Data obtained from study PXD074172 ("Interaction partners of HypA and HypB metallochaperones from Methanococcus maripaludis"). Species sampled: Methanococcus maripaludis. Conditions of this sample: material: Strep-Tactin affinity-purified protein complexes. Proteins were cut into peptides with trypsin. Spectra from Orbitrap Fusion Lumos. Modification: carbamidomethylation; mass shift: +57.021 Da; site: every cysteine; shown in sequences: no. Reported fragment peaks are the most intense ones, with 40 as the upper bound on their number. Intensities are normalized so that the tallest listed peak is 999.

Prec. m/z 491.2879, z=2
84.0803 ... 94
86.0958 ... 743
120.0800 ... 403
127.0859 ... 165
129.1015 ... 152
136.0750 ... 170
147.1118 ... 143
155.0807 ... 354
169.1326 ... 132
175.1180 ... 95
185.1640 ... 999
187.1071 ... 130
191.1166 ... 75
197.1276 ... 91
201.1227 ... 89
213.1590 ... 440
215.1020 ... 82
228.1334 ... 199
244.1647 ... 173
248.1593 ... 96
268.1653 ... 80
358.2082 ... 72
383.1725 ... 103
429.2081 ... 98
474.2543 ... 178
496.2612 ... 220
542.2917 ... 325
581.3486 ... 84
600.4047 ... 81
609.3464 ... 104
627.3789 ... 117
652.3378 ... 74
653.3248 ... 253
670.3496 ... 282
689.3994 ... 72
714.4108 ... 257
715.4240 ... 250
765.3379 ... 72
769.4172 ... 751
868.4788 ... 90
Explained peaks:
ion	m/z
y1	147.11
y2	244.16
y3	358.21
y6	627.38
y7	714.41
b2	155.08
b3	268.17
y1-H2O	129.10
a2	127.09
immonium K-NH3	84.08
immonium L/I	86.10
Best candidate: [Delta:H(2)C(2)]-AGLSGVLNPK (0.80)
Neutral mass: 980.561 Da